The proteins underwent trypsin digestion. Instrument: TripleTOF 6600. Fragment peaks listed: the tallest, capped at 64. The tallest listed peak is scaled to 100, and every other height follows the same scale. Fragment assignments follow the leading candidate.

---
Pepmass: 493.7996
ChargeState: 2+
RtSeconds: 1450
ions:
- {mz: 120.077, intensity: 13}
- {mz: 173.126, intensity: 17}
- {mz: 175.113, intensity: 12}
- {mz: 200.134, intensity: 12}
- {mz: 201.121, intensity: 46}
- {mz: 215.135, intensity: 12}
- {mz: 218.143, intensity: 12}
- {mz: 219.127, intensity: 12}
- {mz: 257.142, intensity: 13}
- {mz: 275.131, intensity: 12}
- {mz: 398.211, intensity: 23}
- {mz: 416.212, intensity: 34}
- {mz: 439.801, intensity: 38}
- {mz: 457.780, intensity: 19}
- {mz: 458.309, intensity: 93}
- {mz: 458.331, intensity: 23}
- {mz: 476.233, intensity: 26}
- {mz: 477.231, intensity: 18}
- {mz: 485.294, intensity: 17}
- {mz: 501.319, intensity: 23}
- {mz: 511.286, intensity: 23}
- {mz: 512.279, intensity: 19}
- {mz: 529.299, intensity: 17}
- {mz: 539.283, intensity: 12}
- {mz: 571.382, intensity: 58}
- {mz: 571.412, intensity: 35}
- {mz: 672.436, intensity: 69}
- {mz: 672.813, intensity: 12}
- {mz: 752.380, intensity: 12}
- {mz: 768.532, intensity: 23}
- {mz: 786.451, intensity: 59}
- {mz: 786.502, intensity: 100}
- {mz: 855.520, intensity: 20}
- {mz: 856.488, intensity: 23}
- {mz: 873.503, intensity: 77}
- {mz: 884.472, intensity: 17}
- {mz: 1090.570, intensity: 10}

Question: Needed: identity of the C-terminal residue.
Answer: Arginine, written R.

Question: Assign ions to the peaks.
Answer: a2 (173.126); b2 (201.121); b4-H2O (398.211); b4 (416.212); y4 (458.309); p-NH3(2+) (485.294); b5-H2O (511.286); b5-NH3 (512.279); b5 (529.299); y5 (571.382); y6 (672.436); y8-H2O (855.520); y8-NH3 (856.488); y8 (873.503)

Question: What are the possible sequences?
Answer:
* LSNTIGLIR - 98%

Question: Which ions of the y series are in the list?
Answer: y4, y5, y6 and y8.